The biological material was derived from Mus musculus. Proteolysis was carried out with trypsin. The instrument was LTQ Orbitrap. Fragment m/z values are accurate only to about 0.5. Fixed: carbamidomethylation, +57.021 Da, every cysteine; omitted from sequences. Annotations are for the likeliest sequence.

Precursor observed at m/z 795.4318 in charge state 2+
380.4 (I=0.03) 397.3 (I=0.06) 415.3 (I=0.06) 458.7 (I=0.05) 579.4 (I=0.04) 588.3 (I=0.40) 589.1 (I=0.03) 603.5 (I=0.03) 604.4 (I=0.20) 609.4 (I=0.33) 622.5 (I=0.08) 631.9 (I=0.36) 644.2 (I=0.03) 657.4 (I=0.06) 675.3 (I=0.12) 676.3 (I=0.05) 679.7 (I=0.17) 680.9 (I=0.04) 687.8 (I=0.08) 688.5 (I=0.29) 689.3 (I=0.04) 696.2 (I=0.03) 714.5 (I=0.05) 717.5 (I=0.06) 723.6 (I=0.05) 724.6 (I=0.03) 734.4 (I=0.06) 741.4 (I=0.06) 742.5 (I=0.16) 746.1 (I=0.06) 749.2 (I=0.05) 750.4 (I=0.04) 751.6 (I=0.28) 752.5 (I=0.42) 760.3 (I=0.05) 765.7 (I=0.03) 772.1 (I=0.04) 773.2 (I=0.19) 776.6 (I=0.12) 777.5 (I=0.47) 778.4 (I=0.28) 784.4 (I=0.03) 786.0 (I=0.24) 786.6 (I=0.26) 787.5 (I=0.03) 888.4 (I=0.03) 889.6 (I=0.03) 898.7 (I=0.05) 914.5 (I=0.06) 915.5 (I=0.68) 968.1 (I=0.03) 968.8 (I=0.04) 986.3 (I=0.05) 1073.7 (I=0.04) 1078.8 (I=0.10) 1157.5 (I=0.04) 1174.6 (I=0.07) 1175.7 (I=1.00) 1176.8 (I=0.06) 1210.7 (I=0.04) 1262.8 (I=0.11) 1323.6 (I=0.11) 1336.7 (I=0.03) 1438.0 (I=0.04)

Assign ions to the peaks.
380.4  y3
604.4  y5
717.5  y6
915.5  y8
1078.8  y9
1175.7  y10
588.3  y10++
1262.8  y11
631.9  y11++
688.5  y12++
746.1  y13++
415.3  b4
675.3  b6
986.3  b9
1073.7  b10
1210.7  b11
1323.6  b12
1157.5  y10-H2O
679.7  y12-H2O++
397.3  b4-H2O
657.4  b6-H2O
786.6  parent-H2O++
676.3  b6 iso1
1176.8  y10 iso1

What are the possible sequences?
VDLSPYPTISHINK[Label:13C(6)]
Est. probability: 0.99

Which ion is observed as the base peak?
It is y10 at m/z 1175.7: the last 10 residues (PYPTISHINK), charge 1+.

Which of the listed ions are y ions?
y3, y5, y6, y8, y9, y10, y11, y12 and y13.

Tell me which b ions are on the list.
b4, b6, b9, b10, b11 and b12.